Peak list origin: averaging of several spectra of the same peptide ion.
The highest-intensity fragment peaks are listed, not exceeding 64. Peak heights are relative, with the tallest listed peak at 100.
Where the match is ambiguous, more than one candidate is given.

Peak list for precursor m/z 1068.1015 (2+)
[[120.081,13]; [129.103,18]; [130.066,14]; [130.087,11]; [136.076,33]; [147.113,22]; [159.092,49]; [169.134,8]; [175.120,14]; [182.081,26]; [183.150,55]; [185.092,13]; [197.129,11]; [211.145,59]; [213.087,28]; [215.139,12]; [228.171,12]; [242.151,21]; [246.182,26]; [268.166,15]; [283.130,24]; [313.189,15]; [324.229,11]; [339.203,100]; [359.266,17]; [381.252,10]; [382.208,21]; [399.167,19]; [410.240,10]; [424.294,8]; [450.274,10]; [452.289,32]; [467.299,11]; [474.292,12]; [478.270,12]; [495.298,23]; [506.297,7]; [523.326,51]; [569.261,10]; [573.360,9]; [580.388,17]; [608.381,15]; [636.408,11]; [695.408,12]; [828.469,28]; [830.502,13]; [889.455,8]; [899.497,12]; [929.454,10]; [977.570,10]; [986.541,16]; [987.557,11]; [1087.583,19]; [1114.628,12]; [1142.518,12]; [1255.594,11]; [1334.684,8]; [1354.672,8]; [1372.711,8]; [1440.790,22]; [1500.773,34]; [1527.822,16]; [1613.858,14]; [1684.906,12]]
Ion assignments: b2 211.145, a2 183.150, y2 246.182, b5 495.298, y13 1440.790, y1 147.113, int PLGN 382.208, y1-H2O 129.103, y3 359.266, a6 580.388, y14 1527.822, b6 608.381, int PLG 268.166, b5-NH3 478.270, b7 695.408, y2-H2O 228.171, y9 987.557, b3 324.229, a5 467.299, y1-NH3 130.087, b4 381.252, int PENLD 569.261, b13 1334.684
Shortlist:
* LPLGNISPENLDALSELIVK, 0.99
PTMs: none
Formula: C96H163N23O31
Residues the ladder does not order: L1-P2, P8-L11, D12-A13, L14-L17

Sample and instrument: The sample was obtained from Escherichia coli. Note that fragmentation was by HCD.